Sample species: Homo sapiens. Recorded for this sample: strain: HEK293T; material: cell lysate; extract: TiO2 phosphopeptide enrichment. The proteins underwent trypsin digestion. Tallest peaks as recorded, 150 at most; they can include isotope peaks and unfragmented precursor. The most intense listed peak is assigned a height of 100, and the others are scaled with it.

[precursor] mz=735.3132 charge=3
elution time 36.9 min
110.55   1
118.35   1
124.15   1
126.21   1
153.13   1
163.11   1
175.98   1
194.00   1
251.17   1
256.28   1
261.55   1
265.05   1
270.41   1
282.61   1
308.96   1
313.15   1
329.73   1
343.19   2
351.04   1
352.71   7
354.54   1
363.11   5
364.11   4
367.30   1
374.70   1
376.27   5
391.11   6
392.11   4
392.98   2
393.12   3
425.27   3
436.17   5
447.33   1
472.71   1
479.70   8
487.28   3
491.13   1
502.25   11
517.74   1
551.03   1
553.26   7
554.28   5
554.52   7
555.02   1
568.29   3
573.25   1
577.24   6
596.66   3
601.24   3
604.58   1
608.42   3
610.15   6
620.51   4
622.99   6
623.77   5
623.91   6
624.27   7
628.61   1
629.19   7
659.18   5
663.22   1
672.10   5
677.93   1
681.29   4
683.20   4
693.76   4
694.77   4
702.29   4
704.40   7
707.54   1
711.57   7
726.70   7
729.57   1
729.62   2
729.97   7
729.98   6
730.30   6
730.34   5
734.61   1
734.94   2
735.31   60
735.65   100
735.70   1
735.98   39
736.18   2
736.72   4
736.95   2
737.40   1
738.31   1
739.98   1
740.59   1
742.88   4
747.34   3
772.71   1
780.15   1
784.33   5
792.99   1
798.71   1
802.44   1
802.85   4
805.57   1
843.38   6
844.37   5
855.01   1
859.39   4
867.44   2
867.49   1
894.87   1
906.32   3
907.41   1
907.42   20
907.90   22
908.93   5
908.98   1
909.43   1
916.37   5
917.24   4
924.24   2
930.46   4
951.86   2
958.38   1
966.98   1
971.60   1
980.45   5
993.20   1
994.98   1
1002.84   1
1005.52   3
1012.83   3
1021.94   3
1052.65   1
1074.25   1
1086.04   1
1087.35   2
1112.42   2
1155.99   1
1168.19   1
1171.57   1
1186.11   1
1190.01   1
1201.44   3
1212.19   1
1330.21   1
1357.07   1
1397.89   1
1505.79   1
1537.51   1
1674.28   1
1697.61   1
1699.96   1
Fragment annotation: 502.25 y9²⁺ | 623.77 y10²⁺ +Y(+79.97) | 681.29 y11²⁺ +D | 907.42 y15²⁺ | 391.11 b2 +FY(+79.97) | 601.24 b4 +PL | 843.38 b6 +EI | 958.38 b7 +D | 1201.44 b8 +Y(+79.97) | 343.19 y6-H2O²⁺ | 363.11 a2 | 573.25 a4 | 735.31 precursor³⁺ | 624.27 y10²⁺ iso1 | 735.65 precursor³⁺ iso1 | 735.98 precursor³⁺ iso2
Peptide call: FY(+79.97)PLEIDY(+79.97)GQDEEAVKK, fairly confident
Modified residues: phosphorylation on Y2 and phosphorylation on Y8
Molecular formula: C94H140N20O37P2
Calculated monoisotopic mass: 2202.9163 Da
Error: +0.6 ppm
Matched intensity: 44%
Backbone bonds with an ion: 5 of 16
Protein: Poly [ADP-ribose] polymerase 1 (PARP1, P09874)
Residues: 638-654
Organism: Homo sapiens
Precursor neutral mass: 2202.918 Da
Order not fixed by the main ion series: F1-Y2, P3-L4, E5-I6, G9-K17